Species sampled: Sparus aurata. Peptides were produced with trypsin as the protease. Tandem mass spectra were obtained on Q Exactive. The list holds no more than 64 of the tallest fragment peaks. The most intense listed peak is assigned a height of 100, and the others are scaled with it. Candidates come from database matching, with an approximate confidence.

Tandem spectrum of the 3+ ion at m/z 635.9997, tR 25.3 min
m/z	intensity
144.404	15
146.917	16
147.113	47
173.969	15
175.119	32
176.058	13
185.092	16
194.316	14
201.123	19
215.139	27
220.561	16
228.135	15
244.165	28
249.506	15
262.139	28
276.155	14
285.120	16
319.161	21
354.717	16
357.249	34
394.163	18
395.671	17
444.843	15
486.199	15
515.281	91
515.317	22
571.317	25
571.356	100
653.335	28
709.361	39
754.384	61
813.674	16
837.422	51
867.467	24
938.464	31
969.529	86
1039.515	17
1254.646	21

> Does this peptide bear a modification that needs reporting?
No modification to report.

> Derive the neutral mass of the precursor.
1904.977 Da, obtained as 3 × (m/z − 1.00728).

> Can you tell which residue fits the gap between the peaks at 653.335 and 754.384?
Peak-to-peak difference 101.049; matches threonine (T), residue mass 101.048.

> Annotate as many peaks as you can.
147.113 y1; 262.139 y2; 319.161 y3; 515.281 y5; 709.361 y7; 837.422 y9; 938.464 y10; 1039.515 y11; 653.335 b6; 754.384 b7; 867.467 b8; 1254.646 b13; 215.139 TL internal; 228.135 VQ internal

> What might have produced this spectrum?
GVQRPDTLTTGAGHPVGDK (99%)

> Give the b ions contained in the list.
b6, b7, b8 and b13.